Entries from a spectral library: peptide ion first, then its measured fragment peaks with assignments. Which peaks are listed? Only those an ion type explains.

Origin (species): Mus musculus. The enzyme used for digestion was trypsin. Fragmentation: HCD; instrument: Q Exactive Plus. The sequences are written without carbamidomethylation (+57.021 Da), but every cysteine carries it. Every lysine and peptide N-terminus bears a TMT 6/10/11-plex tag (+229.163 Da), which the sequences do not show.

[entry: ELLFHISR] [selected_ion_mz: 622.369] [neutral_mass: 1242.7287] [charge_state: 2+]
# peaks
110.071 1.000 immonium H / 112.087 0.049 immonium R-NH3 / 120.080 0.374 immonium F / 158.092 0.105 y1-NH3 / 175.118 0.559 y1
201.122 0.048 int IS / 223.154 0.088 int HI-CO / 230.169 0.587 cleaved tag / 245.123 0.043 y2-NH3 / 251.148 0.092 int HI
257.139 0.026 int FH-CO / 262.149 0.086 y2 / 285.133 0.093 int FH / 331.216 0.111 a1 / 359.211 0.245 b1
375.233 0.035 y3 / 398.217 0.086 int LFH / 435.255 0.166 b5++ / 444.301 0.070 a2 / 472.294 0.252 b2
495.266 0.054 y4-NH3 / 512.294 0.065 y4 / 557.384 0.026 a3 / 585.378 0.392 b3 / 613.365 0.090 precursor-H2O++
613.863 0.100 precursor-H2O++ isotope / 659.359 0.072 y5 / 704.450 0.054 a4 / 732.445 0.631 b4 / 772.443 0.084 y6
869.500 0.070 b5 / 885.525 0.117 y7
Confidence: 99%

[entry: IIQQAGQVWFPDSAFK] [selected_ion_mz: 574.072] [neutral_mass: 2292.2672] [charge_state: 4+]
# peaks
101.071 0.371 immonium Q / 120.081 1.000 immonium F / 159.091 0.783 immonium W / 185.091 0.143 int PD-CO / 186.087 0.300 int GQ
200.139 0.049 int QV-CO / 213.086 0.335 int PD / 228.134 0.040 int QV / 230.169 0.418 cleaved tag / 257.123 0.171 int QQ
258.159 0.069 int VW-CO / 262.175 0.129 y2++ / 282.107 0.200 int PDS-H2O / 285.155 0.082 int GQV / 286.154 0.153 int VW
300.118 0.160 int PDS / 315.258 0.153 a1 / 343.253 0.468 b1 / 371.154 0.043 int PDSA / 376.274 0.975 y1
428.341 0.042 a2 / 438.242 0.045 y6-H2O++ / 447.248 0.109 y6++ / 456.336 0.673 b2 / 523.342 0.991 y2
556.399 0.064 a3 / 584.395 0.589 b3 / 594.379 0.193 y3 / 681.410 0.333 y4 / 712.452 0.355 b4
783.489 0.117 b5 / 796.437 0.139 y5 / 840.509 0.117 b6 / 875.479 0.066 y6-H2O / 893.488 0.312 y6
940.571 0.043 a7 / 951.544 0.039 b7-NH3 / 968.568 0.273 b7 / 1067.635 0.141 b8
Confidence: 99%

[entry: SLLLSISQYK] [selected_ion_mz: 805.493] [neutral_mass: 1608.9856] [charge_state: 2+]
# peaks
136.075 0.190 immonium Y / 201.122 0.048 int LS / 230.169 1.000 cleaved tag / 289.206 0.058 a1 / 317.201 0.389 b1
376.274 0.300 y1 / 402.289 0.104 a2 / 412.272 0.051 b2-H2O / 430.284 0.412 b2 / 515.371 0.051 a3
539.336 0.191 y2 / 543.367 0.537 b3 / 656.450 0.228 b4 / 667.395 0.041 y3 / 725.471 0.125 b5-H2O
743.479 0.216 b5 / 754.425 0.293 y4 / 796.490 0.044 precursor-H2O++ / 838.552 0.061 b6-H2O / 867.508 0.047 y5
954.540 0.260 y6 / 1067.620 0.163 y7
Confidence: 99%

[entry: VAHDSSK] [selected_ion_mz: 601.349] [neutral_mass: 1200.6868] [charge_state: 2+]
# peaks
110.071 0.140 immonium H / 181.108 0.033 int AH-CO / 209.103 0.075 int AH / 230.169 1.000 cleaved tag / 253.093 0.042 int HD
301.243 0.294 a1 / 324.128 0.053 int AHD / 329.238 0.380 b1 / 372.279 0.063 a2 / 376.274 0.104 y1
400.274 0.304 b2 / 401.716 0.048 y5++ / 463.306 0.094 y2 / 509.339 0.075 a3 / 537.333 0.102 b3
550.338 0.436 y3 / 592.342 0.037 precursor-H2O++ / 652.360 0.263 b4 / 665.365 0.230 y4 / 739.390 0.032 b5
802.423 0.190 y5 / 826.420 0.028 b6 / 873.460 0.235 y6
Confidence: 99%

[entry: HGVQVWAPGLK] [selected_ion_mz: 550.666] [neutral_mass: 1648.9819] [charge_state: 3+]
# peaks
101.071 0.169 immonium Q / 110.071 0.506 immonium H / 155.081 0.248 int PG / 159.091 1.000 immonium W / 230.169 0.779 cleaved tag
262.163 0.085 b3++ / 322.219 0.367 y4++ / 326.191 0.791 b4++ / 367.228 0.171 b1 / 375.726 0.116 b5++
376.274 0.697 y1 / 424.249 0.150 b2 / 468.765 0.069 b6++ / 489.358 0.220 y2 / 495.322 0.079 a3
504.284 0.268 b7++ / 523.317 0.438 b3 / 546.380 0.600 y3 / 623.384 0.056 a4 / 643.432 0.969 y4
651.375 0.620 b4 / 714.469 0.142 y5 / 722.449 0.115 a5 / 750.443 0.378 b5 / 908.521 0.045 a6
936.520 0.058 b6
Confidence: 99%